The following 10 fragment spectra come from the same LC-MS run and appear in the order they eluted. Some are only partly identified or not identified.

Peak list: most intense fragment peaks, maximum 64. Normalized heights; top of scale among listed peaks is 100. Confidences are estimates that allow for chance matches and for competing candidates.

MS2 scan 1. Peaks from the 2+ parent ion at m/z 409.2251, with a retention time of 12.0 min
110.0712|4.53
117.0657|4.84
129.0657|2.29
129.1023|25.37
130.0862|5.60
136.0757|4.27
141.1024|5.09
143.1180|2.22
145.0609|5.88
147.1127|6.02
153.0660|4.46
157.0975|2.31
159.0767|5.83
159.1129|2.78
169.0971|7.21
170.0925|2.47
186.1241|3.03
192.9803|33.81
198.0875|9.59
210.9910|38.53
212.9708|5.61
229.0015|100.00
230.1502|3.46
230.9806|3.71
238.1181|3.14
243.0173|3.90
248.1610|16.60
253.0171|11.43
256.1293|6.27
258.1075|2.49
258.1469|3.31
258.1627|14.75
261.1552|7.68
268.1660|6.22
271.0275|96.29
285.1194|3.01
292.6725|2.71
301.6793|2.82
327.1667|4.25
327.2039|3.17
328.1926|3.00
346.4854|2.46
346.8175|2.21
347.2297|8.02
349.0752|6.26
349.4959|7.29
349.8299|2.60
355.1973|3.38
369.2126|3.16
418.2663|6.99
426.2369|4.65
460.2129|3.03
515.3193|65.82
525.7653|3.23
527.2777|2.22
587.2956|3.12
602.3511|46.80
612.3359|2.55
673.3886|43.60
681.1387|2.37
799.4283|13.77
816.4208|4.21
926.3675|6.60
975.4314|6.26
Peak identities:
y5	515.3193
y6	602.3511
y7	673.3886
y1-H2O	129.1023
y2	248.1610
y5^2	258.1627
b3-H2O	198.0875
y3	347.2297
y4	418.2663
internal-ASP	256.1293
internal-PAV	268.1660
y1	147.1127
b2	145.0609
y1-NH3	130.0862
a2	117.0657
internal-ASPA	327.1667
y2-H2O	230.1502
internal-SPAV	355.1973
internal-PAVT	369.2126
internal-ASP-H2O	238.1181
b4-H2O	285.1194
y7-H2O^2	328.1926
y6^2	301.6793
y6-H2O^2	292.6725
Candidates, best first:
- GSASPAVTK, 0.99
Theoretical neutral mass: 816.4341 Da | Organism: Homo sapiens | Residues the ladder does not order: G1-S2

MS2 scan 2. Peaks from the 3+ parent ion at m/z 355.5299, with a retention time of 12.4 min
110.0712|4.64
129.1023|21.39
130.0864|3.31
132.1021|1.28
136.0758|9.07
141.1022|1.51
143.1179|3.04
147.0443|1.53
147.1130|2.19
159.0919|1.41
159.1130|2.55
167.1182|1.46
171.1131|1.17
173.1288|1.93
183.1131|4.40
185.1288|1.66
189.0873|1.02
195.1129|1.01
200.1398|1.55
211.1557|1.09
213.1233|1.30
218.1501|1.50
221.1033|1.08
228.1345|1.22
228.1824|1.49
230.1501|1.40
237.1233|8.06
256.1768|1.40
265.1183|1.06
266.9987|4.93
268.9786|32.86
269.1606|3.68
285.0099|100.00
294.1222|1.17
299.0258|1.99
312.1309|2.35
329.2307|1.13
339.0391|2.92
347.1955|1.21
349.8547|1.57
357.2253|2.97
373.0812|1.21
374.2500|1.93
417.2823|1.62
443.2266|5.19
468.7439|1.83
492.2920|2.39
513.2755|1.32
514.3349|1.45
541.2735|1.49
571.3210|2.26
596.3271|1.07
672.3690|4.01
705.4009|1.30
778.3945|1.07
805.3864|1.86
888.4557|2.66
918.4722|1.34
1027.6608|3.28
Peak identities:
immonium Y	136.0758
y4	443.2266
immonium H	110.0712
y6	672.3690
y2	269.1606
y5	571.3210
y8^2	468.7439
precursor-NH3^3	349.8547
b2	230.1501
y8-H2O	918.4722
b2-NH3	213.1233
y1	132.1021
Candidates, best first:
- KTYTKSSHL, 0.90
Theoretical neutral mass: 1063.5662 Da | Residues the ladder does not order: none

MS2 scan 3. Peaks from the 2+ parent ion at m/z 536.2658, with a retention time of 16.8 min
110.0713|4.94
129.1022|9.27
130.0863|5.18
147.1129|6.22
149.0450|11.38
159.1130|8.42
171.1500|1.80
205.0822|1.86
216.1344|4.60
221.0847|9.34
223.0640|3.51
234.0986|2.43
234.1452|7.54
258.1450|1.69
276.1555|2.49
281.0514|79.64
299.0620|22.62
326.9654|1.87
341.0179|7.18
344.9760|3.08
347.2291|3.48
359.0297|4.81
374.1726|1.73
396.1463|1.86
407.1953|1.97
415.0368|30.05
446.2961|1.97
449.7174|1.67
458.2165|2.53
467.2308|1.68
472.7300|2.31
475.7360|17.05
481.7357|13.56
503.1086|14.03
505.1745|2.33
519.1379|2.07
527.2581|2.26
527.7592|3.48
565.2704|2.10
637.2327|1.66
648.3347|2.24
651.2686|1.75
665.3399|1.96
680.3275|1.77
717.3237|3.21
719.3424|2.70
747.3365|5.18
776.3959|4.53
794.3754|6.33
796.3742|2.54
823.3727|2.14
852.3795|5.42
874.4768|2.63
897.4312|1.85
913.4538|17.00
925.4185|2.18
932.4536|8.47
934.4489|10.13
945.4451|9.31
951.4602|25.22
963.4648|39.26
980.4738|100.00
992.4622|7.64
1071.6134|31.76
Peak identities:
y7	913.4538
y1-H2O	129.1022
y1	147.1129
y1-NH3	130.0863
immonium H	110.0713
y6	776.3959
precursor-NH3^2	527.7592
b7	796.3742
y2	276.1555
precursor-H2O^2	527.2581
y5	648.3347
b8	925.4185
y3	407.1953
b6	665.3399
y2-H2O	258.1450
Candidates, best first:
- GTHQQLMEK, 0.90
Theoretical neutral mass: 1070.5179 Da | Organism: Homo sapiens | Residues the ladder does not order: G1-T2, Q5-L6

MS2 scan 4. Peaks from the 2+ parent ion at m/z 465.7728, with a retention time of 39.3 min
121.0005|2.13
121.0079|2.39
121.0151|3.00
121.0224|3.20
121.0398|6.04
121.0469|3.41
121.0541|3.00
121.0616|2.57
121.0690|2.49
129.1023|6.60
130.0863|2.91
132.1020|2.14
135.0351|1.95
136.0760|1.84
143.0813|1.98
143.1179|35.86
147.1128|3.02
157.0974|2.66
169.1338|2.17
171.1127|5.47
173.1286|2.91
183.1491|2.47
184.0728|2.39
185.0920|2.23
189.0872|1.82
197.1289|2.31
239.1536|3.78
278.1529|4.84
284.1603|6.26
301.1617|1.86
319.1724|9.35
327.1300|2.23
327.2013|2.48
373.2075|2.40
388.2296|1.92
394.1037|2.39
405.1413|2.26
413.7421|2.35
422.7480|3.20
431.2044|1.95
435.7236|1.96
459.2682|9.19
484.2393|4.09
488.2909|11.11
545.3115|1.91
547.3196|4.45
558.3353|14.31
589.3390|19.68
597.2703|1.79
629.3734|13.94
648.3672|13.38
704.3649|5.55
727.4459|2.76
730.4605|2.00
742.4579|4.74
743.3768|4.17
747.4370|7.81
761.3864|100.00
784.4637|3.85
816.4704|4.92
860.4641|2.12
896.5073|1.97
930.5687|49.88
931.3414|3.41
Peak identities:
y5	558.3353
y6	629.3734
y4	459.2682
b3-H2O	284.1603
y7	742.4579
b4	373.2075
y8-NH3^2	413.7421
y3	388.2296
b2	189.0872
Candidates, best first:
- STLAVAVNR, 0.90
Theoretical neutral mass: 929.5294 Da | Organism: Homo sapiens | Residues the ladder does not order: S1-T2, V7-R9
Likely interfering peptide: AVGDTPIMK (2+, m/z 466.25): y1 147.1128, b2 171.1127, y2 278.1529, y4 488.2909, y5 589.3390, y6 704.3649, y7 761.3864

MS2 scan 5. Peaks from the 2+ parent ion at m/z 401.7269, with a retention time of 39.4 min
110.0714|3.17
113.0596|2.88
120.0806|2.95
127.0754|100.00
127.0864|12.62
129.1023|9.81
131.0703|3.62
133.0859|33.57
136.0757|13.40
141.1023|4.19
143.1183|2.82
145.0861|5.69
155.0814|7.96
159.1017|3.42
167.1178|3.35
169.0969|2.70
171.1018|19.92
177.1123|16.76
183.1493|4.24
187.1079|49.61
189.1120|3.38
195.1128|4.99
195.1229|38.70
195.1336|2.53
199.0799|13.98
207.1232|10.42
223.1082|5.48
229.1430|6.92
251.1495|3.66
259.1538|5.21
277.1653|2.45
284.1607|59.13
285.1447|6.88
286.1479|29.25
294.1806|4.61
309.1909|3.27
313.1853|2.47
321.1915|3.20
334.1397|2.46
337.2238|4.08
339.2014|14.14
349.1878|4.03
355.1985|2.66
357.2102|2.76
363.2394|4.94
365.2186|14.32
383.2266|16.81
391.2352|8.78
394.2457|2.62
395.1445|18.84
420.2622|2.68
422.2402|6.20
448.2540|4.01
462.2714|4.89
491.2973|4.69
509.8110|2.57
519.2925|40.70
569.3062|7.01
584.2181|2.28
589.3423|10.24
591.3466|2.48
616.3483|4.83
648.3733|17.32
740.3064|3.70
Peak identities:
y3	284.1607
y2	187.1079
b6	519.2925
y7	648.3733
internal-PPVA	365.2186
a2	127.0864
internal-PPPV	391.2352
b2	155.0814
internal-PPPVA	462.2714
b7	616.3483
a6	491.2973
internal-PPV	294.1806
b4	349.1878
b5	448.2540
a4	321.1915
y2-H2O	169.0969
a5	420.2622
y4	355.1985
Candidates, best first:
- GPPPVAPPA, 0.98
Theoretical neutral mass: 801.4385 Da | Organism: Homo sapiens | Residues the ladder does not order: G1-P2, P8-A9

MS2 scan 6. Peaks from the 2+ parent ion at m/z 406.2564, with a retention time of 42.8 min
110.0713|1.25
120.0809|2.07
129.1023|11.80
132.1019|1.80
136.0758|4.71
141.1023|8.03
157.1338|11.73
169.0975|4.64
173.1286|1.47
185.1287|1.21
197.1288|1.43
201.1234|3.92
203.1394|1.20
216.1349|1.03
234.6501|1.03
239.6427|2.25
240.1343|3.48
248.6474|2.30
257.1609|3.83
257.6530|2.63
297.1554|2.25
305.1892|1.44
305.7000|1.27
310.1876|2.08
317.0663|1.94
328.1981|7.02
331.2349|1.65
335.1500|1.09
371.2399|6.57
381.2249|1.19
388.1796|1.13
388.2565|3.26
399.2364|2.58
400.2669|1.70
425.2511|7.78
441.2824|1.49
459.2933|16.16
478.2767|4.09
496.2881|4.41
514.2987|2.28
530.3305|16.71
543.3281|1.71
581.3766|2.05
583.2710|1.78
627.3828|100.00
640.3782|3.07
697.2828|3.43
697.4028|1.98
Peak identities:
y7	627.3828
y6	530.3305
y5	459.2933
a2	157.1338
internal-PA-CO	141.1023
internal-PAAGK	425.2511
internal-AAGK	328.1981
internal-PA	169.0975
internal-PAAGKA	496.2881
internal-AGK	257.1609
internal-PAA	240.1343
y4	388.2565
internal-PAAG	297.1554
y1	132.1019
y3	331.2349
b7^2	305.1892
b2	185.1287
y2	203.1394
Candidates, best first:
- AIPAAGKAL, 0.99
Theoretical neutral mass: 810.4963 Da | Organism: Homo sapiens | Residues the ladder does not order: A1-I2

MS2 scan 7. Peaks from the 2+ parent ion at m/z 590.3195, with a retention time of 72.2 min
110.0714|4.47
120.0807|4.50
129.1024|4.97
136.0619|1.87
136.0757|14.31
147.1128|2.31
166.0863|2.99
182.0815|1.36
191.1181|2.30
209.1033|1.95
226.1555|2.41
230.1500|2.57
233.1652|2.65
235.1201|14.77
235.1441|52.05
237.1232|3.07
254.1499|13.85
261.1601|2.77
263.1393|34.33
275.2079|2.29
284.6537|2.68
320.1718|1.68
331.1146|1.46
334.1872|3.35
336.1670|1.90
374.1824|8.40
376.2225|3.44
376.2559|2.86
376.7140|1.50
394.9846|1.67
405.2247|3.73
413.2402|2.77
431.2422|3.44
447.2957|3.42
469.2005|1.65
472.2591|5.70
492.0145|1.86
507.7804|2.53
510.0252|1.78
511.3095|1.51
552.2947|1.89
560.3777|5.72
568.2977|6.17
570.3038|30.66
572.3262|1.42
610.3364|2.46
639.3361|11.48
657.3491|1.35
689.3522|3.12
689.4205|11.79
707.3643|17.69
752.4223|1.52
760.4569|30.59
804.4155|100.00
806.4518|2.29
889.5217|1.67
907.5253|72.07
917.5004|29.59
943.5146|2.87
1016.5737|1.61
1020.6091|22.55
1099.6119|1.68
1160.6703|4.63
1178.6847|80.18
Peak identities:
y7	804.4155
a2	235.1441
b2	263.1393
y5	570.3038
y8	917.5004
y6	707.3643
internal-PH	235.1201
immonium Y	136.0757
internal-PHPVHA	639.3361
y3	374.1824
internal-PHPVH	568.2977
b8^2	472.2591
immonium F	120.0807
immonium H	110.0714
internal-PVHA	405.2247
b3	376.2225
internal-PHPV	431.2422
internal-HPV	334.1872
y2	237.1232
y1	166.0863
b8	943.5146
b9^2	507.7804
b5	610.3364
b7	806.4518
internal-HA	209.1033
y9	1016.5737
Candidates, best first:
- YVIPHPVHAF, 0.99
Theoretical neutral mass: 1178.6237 Da | Organism: Homo sapiens | Residues the ladder does not order: P6-V7
Likely interfering peptide: GTIFAELATKK (2+, m/z 589.84): y1 147.1128, y2 275.2079, y3 376.2559, y4 447.2957, y5 560.3777, y6 689.4205, y7 760.4569, y8 907.5253, y9 1020.6091

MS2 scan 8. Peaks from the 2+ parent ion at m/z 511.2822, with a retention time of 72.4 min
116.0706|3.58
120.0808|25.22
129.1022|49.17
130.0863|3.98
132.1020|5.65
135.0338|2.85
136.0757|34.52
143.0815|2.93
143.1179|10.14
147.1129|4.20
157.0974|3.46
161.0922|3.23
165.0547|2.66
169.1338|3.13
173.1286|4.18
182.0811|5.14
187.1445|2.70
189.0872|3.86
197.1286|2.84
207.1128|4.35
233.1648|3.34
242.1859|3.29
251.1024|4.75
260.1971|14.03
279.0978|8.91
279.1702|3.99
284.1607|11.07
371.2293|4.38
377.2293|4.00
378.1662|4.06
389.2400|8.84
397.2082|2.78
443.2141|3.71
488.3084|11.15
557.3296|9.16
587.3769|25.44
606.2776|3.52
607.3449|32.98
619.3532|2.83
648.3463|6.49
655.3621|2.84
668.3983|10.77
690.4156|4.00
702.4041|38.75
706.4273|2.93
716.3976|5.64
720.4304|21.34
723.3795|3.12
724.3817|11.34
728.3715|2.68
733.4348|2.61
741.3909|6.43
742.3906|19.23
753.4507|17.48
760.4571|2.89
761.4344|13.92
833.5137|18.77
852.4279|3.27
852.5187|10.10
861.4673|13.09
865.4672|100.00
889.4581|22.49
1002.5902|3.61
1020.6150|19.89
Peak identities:
y7	865.4672
a2	129.1022
y6	702.4041
immonium Y	136.0757
y5	587.3769
y2	260.1971
y4	488.3084
internal-YD	279.0978
y3	389.2400
internal-YD-CO	251.1024
y3-H2O	371.2293
y1	147.1129
internal-VYD	378.1662
y1-NH3	130.0863
internal-DVVE	443.2141
b2	157.0974
y2-H2O	242.1859
Candidates, best first:
- GVYDVVELK, 0.99
Theoretical neutral mass: 1020.5492 Da | Organism: Homo sapiens | Residues the ladder does not order: G1-V2

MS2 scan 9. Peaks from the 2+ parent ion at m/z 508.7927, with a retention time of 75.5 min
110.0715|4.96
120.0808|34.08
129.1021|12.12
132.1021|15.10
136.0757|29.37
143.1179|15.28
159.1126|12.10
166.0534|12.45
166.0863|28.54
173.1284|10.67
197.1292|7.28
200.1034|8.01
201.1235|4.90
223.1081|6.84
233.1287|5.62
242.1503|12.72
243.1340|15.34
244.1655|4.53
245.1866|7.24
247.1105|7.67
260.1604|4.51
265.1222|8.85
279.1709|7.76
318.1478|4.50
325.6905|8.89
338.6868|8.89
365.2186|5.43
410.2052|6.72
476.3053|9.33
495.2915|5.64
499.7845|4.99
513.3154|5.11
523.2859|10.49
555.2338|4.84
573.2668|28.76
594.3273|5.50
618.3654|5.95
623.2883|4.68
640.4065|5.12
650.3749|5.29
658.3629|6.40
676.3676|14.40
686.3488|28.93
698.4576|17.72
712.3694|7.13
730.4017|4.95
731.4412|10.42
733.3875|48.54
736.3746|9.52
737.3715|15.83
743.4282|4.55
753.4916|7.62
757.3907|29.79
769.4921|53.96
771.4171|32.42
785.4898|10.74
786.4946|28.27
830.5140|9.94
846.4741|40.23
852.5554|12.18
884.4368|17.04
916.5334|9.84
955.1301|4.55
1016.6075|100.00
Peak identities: no ion series assigned
Candidates, best first: unidentified

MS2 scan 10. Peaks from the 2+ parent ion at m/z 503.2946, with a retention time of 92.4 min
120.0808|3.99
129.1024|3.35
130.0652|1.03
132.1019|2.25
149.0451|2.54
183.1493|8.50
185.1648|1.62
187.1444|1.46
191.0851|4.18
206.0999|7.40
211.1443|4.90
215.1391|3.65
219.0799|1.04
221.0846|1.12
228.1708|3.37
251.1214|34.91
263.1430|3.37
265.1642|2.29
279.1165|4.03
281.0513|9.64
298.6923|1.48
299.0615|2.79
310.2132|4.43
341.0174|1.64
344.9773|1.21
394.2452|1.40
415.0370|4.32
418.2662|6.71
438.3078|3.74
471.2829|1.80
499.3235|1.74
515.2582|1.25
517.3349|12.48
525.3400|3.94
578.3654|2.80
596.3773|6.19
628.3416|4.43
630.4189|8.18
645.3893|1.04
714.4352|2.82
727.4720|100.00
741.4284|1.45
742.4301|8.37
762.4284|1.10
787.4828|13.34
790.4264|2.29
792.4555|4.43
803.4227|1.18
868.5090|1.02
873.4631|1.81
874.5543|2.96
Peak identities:
y7	727.4720
a2	251.1214
y5	517.3349
internal-PL-CO	183.1493
y6	630.4189
y4	418.2662
internal-PLVKSA	596.3773
internal-PL	211.1443
internal-PLV	310.2132
b2	279.1165
immonium F	120.0808
internal-PLVKS	525.3400
internal-PLVK	438.3078
internal-VK	228.1708
y1	132.1019
y5-H2O	499.3235
Candidates, best first:
- MFPLVKSAL, 0.99
Theoretical neutral mass: 1004.5729 Da | Organism: Homo sapiens | Residues the ladder does not order: M1-F2, K6-A8

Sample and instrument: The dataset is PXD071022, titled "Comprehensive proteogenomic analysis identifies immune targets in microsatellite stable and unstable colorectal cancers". Species sampled: Homo sapiens. Sample conditions: material: primary tumor tissue (colon); clinical group: colorectal adenocarcinoma; extract: HLA class I peptides (W6/32 immunoprecipitation). Which protease was used? None; the peptides were measured undigested. Recorded on Orbitrap Ascend.